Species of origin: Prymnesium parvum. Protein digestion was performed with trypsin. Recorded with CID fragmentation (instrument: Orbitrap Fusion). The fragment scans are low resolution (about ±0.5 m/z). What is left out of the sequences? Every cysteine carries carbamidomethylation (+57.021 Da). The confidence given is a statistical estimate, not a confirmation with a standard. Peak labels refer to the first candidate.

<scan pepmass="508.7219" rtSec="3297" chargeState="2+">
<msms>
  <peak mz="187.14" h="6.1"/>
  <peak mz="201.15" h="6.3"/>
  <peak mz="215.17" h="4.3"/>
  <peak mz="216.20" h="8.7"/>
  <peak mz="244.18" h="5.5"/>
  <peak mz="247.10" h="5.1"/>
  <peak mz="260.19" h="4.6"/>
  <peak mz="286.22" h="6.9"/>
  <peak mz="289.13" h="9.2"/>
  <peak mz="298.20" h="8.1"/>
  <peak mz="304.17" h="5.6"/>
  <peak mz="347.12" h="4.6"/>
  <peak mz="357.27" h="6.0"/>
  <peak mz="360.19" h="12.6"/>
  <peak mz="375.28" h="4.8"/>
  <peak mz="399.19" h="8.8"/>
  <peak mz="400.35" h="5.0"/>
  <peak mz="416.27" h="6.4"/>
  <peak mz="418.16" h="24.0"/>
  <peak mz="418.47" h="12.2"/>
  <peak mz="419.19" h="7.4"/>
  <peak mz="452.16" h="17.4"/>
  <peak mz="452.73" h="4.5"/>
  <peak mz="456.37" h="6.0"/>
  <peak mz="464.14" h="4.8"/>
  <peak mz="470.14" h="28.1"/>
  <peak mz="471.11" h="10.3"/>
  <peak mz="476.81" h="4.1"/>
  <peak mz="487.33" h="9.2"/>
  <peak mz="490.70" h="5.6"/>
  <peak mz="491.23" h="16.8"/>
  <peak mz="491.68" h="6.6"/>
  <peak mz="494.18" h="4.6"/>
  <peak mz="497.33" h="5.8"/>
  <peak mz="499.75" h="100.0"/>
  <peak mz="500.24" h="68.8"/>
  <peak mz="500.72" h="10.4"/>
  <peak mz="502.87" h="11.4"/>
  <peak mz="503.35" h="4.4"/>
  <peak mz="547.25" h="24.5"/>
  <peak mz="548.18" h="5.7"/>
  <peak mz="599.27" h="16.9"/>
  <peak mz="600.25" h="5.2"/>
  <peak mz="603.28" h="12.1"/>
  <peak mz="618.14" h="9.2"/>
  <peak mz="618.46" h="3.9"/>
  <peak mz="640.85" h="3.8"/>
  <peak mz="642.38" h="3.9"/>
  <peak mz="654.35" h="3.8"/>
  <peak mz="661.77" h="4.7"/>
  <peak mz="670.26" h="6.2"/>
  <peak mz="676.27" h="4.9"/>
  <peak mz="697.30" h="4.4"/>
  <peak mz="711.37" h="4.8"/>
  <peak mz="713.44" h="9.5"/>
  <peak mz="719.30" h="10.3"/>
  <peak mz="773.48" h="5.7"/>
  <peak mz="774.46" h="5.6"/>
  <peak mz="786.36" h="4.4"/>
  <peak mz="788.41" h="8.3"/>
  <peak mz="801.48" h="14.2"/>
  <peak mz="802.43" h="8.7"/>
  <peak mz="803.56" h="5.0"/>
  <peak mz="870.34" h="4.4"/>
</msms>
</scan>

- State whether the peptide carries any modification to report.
  Yes. On the peptide: cyclisation to pyroglutamate on the N-terminus.

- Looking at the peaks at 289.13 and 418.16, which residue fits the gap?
  The separation is 129.03, consistent with glutamate (E) at residue mass 129.04.

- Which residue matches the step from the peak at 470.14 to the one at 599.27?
  The gap is 129.13, which matches glutamate (E), residue mass 129.04.

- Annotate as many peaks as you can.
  {"y2+": 289.13, "y3+": 418.16, "y4+": 547.25, "y5+": 618.14, "y6+": 719.30, "y6++": 360.19, "b2+": 298.20, "b3+": 399.19, "b4+": 470.14, "b5+": 599.27, "b4-H2O+": 452.16, "parent-H2O++": 499.75, "b4+ isotope": 471.11, "y4+ isotope": 548.18}

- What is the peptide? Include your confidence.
  [-17.0265]-QWTAEENR (prob. 99%)

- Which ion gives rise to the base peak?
  m/z 499.75 = parent-H2O++; the whole peptide after loss of water.

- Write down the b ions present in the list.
  b2, b3, b4 and b5.